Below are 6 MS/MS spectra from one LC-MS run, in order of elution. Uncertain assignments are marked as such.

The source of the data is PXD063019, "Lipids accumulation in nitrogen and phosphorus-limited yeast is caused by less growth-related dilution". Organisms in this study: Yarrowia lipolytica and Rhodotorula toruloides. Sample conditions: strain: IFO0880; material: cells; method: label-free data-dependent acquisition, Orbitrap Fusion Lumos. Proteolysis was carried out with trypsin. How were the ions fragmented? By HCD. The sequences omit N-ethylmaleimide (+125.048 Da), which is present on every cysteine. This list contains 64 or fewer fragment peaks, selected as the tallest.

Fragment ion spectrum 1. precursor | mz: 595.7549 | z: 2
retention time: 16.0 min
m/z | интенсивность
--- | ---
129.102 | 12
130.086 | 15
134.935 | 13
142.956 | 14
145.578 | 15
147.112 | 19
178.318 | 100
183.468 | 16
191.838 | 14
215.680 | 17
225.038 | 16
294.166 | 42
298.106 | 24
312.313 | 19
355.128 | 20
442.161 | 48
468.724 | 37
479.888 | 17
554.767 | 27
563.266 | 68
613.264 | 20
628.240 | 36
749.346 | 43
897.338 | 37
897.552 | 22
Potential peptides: no confident match
Measured neutral mass: 1189.495 Da

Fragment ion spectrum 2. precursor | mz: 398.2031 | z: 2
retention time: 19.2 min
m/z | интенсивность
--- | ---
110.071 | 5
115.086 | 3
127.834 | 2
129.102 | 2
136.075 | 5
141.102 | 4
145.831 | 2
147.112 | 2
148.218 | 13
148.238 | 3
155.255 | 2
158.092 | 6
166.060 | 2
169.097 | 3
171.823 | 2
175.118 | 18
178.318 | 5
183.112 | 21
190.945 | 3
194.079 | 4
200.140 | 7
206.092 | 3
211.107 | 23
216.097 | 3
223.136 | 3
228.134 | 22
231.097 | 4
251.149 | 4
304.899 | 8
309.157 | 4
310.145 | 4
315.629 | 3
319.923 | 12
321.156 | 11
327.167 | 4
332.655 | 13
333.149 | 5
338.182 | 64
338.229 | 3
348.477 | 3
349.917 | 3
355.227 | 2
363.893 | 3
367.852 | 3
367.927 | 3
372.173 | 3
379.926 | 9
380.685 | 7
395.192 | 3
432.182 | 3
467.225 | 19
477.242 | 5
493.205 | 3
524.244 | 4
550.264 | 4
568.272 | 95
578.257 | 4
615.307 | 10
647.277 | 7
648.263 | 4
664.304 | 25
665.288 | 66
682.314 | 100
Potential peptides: no reliable match
Measured neutral mass: 794.392 Da

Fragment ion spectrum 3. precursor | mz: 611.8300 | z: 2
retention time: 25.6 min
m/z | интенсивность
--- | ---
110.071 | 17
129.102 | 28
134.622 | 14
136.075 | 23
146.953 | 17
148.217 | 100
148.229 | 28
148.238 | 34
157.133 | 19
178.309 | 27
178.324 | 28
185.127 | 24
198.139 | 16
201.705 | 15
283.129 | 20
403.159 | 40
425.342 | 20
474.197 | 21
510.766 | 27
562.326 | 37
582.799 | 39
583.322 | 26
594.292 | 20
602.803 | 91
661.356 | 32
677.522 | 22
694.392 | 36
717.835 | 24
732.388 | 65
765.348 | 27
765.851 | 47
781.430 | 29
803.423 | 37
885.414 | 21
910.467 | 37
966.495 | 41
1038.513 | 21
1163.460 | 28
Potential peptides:
- IAQESPLATHR (0.85)
Precursor error: -0.9 ppm | Cleavages seen: 4 of 10 | Taxon: Rhodotorula toruloides | Measured neutral mass: 1221.645 Da
What each peak is: 694.392 is y6, 781.430 is y7, 910.467 is y8, 1038.513 is y9, 185.127 is b2, 510.766 is y9-H2O²⁺, 157.133 is a2, 110.071 is immonium H

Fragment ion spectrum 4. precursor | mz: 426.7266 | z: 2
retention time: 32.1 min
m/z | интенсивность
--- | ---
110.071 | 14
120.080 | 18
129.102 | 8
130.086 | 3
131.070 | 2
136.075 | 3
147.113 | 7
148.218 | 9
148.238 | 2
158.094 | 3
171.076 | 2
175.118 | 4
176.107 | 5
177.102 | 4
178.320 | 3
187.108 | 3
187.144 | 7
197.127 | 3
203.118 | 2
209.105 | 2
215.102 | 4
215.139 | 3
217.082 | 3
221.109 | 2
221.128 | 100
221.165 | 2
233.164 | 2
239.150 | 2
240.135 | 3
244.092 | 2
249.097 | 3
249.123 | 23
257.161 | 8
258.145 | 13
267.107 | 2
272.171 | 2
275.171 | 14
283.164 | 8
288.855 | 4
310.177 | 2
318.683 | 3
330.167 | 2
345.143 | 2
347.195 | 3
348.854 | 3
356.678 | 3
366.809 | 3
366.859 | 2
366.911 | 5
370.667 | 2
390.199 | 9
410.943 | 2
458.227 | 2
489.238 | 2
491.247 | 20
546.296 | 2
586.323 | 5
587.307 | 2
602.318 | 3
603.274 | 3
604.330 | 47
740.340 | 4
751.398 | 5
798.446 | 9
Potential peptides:
- TFLTDQK (0.98)
Precursor error: -0.3 ppm | Cleavages seen: 6 of 6 | Measured neutral mass: 851.439 Da
What each peak is: 147.113 is y1, 275.171 is y2, 390.199 is y3, 491.247 is y4, 604.330 is y5, 751.398 is y6, 249.123 is b2, 129.102 is y1-H2O, 130.086 is y1-NH3, 257.161 is y2-H2O, 258.145 is y2-NH3, 586.323 is y5-H2O, 587.307 is y5-NH3, 221.128 is a2, 187.144 is internal LT-CO, 197.127 is internal LT-H2O, 215.139 is internal LT, 217.082 is internal TD, 244.092 is internal DQ, 330.167 is internal LTD, 345.143 is internal TDQ, 458.227 is internal LTDQ, 120.080 is immonium F

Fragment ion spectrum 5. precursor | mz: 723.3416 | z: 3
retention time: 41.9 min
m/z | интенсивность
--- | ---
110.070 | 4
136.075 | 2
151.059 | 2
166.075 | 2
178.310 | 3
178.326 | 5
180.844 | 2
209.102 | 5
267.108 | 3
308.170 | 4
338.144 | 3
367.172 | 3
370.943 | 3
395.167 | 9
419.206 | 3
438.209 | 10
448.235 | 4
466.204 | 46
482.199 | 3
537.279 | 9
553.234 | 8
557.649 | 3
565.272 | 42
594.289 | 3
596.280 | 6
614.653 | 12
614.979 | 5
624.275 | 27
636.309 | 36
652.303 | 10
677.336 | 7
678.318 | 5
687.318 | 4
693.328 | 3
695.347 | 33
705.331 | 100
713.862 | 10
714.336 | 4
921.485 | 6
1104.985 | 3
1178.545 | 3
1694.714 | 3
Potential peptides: unknown
Measured neutral mass: 2167.003 Da

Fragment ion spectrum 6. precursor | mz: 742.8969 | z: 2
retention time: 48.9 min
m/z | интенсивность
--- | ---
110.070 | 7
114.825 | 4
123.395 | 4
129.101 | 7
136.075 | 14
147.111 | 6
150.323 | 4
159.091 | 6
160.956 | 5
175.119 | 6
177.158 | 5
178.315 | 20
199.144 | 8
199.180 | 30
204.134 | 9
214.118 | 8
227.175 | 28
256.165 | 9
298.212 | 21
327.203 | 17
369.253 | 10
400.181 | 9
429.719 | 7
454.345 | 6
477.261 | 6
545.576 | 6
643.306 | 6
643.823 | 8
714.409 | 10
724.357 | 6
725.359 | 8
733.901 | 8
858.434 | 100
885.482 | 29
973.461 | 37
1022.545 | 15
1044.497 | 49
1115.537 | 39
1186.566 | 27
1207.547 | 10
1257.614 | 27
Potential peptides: no confident match
Measured neutral mass: 1483.779 Da